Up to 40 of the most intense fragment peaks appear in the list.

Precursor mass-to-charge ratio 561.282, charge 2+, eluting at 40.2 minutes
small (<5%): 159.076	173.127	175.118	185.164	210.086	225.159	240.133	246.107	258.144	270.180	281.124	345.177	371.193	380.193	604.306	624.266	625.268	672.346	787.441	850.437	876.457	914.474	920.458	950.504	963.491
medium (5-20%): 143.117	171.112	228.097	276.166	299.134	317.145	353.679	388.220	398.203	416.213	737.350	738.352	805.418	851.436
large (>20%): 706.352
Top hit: ASSAVPAFDTR
Probability: 0.99
Mods: none | Elemental formula: C48H76N14O17 | Monoisotopic mass: 1120.5513 Da | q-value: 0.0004 | Order not fixed by the main ion series: A1-S2, P6-D9
Matched peaks: 143.117 -> int(AV-CO), 159.076 -> b2+, 171.112 -> int(AV), 175.118 -> y1+, 228.097 -> b3-H2O+, 240.133 -> int(SAV-H2O), 246.107 -> b3+, 258.144 -> int(SAV), 276.166 -> y2+, 299.134 -> b4-H2O+, 317.145 -> b4+, 345.177 -> int(SSAV), 353.679 -> y6++, 388.220 -> a5+, 398.203 -> b5-H2O+, 416.213 -> b5+, 706.352 -> y6+, 805.418 -> y7+, 876.457 -> y8+, 963.491 -> y9+

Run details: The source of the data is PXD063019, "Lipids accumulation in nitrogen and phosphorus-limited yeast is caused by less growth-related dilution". Organisms in this study: Yarrowia lipolytica and Rhodotorula toruloides. Conditions of this sample: strain: IFO0880; material: cells; method: label-free data-dependent acquisition, Orbitrap Fusion Lumos. The proteins underwent trypsin digestion. Frag. method: HCD.